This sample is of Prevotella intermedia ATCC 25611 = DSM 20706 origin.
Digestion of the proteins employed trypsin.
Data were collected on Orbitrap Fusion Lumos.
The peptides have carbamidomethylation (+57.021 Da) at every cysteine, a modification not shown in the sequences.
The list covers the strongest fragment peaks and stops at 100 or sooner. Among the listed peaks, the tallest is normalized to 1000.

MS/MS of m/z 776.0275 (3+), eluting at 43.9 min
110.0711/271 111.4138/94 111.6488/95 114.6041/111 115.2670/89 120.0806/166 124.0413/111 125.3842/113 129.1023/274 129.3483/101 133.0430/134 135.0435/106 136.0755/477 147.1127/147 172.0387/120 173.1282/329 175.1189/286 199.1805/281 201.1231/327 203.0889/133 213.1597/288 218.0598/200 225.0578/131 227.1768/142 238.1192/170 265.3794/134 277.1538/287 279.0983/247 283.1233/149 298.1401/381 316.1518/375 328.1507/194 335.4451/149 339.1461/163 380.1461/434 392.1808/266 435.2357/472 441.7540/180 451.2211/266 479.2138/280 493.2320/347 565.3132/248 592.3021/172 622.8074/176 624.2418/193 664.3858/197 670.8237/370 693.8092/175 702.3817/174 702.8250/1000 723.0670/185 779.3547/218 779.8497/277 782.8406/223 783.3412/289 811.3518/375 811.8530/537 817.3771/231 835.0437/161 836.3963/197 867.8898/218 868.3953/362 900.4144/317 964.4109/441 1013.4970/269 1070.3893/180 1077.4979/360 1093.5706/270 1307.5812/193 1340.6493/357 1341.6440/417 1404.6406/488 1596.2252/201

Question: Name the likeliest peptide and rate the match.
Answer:
1) VTDYLIGCPTEIM(ox)GHGMPYR: 0.95

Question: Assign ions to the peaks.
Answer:
175.1189 → y1
435.2357 → y3
817.3771 → y7
964.4109 → y8
1077.4979 → y9
1307.5812 → y11
1404.6406 → y12
702.8250 → y12++
782.8406 → y13++
811.3518 → y14++
867.8898 → y15++
201.1231 → b2
316.1518 → b3
479.2138 → b4
592.3021 → b5
900.4144 → y8-CH4SO
1013.4970 → y9-CH4SO
1340.6493 → y12-CH4SO
670.8237 → y12-CH4SO++
779.3547 → y14-CH4SO++
298.1401 → b3-H2O
173.1282 → a2
451.2211 → a4
328.1507 → internal PTE
380.1461 → internal TDY
392.1808 → internal DYL
493.2320 → internal TDYL
110.0711 → immonium H
133.0430 → immonium C(cam)
136.0755 → immonium Y
779.8497 → y14-CH4SO++ isotope
783.3412 → y13++ isotope
811.8530 → y14++ isotope
868.3953 → y15++ isotope
1341.6440 → y12-CH4SO isotope

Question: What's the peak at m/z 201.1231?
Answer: m/z 201.1231 = b2; the first 2 residues (VT), charge 1+.

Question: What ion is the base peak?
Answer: The ion y12++ accounts for m/z 702.8250: the last 12 residues (PTEIMGHGMPYR), charge 2+.

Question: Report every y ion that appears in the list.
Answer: y1, y3, y7, y8, y9, y11, y12, y13, y14 and y15.

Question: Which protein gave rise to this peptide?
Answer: Clostripain-related protein (PI172_0244, A0AAD1F6E7), residues 244 to 263 (shared; other genes: 13).